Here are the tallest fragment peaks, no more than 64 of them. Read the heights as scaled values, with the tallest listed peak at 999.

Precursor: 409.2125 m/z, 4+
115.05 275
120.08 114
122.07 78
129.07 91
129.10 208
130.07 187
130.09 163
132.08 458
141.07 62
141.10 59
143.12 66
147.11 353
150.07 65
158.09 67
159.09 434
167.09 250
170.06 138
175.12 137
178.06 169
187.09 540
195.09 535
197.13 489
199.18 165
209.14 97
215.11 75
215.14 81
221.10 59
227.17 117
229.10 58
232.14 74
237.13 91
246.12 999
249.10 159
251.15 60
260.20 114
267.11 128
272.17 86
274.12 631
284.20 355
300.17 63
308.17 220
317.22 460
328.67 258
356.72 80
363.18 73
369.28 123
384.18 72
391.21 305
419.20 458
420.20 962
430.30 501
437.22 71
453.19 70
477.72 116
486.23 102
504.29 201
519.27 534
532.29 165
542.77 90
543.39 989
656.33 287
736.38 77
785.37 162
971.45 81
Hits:
* ELGHILWEHVGMGR	confident, 99%
Elemental formula: C73H112N22O19S | Precursor mass error: +0.9 ppm | Bond coverage: 9 of 13 | Measured neutral mass: 1632.821 Da | Stretches of unproven order: E1-I5
Fragment matches:
420.20 y4
519.27 y5
419.20 b4-H2O
159.09 imm W
656.33 y6
328.67 y6++
308.17 internal-LGH
532.29 b5-H2O
785.37 y7
175.12 y1
477.72 y8-NH3++
486.23 y8++
542.77 y9++
215.14 a2
971.45 y8
215.11 y2-NH3
232.14 y2
363.18 y3
384.18 y7-H2O++
453.19 internal-WEH
158.09 y1-NH3

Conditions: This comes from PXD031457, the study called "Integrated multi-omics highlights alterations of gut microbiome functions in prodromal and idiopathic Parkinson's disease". Recorded for this sample: organism: human gut metagenome; material: feces. The proteins underwent trypsin digestion. Recorded on Q Exactive HF.